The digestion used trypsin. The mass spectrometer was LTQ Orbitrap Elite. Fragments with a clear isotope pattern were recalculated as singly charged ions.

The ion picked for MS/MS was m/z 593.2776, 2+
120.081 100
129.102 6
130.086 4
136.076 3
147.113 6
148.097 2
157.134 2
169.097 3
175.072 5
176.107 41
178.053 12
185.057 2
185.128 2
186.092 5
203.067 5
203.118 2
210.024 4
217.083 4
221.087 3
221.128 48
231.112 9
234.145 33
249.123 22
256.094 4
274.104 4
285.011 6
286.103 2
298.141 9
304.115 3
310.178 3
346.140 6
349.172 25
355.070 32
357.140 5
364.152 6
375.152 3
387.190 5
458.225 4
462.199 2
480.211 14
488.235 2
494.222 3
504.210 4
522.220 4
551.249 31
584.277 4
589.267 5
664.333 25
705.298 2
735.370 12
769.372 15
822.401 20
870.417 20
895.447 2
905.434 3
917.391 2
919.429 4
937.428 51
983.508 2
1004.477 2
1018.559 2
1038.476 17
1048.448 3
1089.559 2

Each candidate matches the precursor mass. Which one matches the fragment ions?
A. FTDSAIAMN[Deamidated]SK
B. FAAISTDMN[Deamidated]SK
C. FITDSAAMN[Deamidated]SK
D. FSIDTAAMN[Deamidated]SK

Answer: A, FTDSAIAMN[Deamidated]SK.

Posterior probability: 99%
Ions assigned:
  120.081 imm. F
  129.102 y1-H2O
  130.086 y1-NH3
  147.113 y1
  157.134 int. AI-CO
  175.072 int. DS-CO
  185.057 int. DS-H2O
  185.128 int. AI
  203.067 int. DS
  217.083 int. TD
  221.128 a2
  231.112 b2-H2O
  234.145 y2
  249.123 b2
  256.094 int. DSA-H2O
  274.104 int. DSA
  286.103 int. TDS-H2O
  304.115 int. TDS
  346.140 b3-H2O
  349.172 y3
  364.152 b3
  375.152 int. TDSA
  387.190 int. DSAI
  462.199 y4-H2O
  480.211 y4
  494.222 a5
  504.210 b5-H2O
  522.220 b5
  551.249 y5
  664.333 y6
  735.370 y7
  822.401 y8
  937.428 y9
  1038.476 y10